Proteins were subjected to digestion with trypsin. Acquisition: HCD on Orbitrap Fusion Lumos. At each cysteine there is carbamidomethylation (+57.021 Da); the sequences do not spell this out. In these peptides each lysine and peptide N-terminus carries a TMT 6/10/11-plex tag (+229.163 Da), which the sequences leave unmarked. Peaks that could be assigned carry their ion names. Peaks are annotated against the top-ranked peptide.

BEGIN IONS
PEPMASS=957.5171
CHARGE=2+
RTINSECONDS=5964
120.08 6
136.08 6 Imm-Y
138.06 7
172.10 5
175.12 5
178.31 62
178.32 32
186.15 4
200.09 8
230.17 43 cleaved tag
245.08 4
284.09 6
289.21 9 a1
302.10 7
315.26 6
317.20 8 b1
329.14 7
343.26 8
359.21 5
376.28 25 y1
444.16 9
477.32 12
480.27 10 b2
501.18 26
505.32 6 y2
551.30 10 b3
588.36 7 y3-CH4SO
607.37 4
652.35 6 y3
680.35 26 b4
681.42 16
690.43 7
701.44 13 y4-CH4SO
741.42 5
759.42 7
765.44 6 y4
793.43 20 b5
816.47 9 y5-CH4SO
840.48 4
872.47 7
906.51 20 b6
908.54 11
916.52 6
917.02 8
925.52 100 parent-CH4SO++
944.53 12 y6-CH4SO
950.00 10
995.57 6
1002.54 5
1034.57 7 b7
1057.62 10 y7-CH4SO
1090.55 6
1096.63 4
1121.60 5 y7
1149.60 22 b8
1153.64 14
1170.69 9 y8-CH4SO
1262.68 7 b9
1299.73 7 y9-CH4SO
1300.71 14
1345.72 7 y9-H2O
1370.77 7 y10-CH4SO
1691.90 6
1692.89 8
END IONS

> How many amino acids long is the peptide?
12 residues long.

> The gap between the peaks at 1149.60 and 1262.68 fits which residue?
The residue matching the gap of 113.08 is leucine or isoleucine (L/I), residue mass 113.08.

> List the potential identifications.
#1 SYAELLQDLM[Oxidation]EK, probability 99%

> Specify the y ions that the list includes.
y1, y2, y3, y4 and y7.

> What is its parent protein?
Protein transport protein SEC31 homolog B (SEC31B, Q8L611), residues 709 to 720; it is shared, with other genes numbering 4.

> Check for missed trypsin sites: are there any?
None.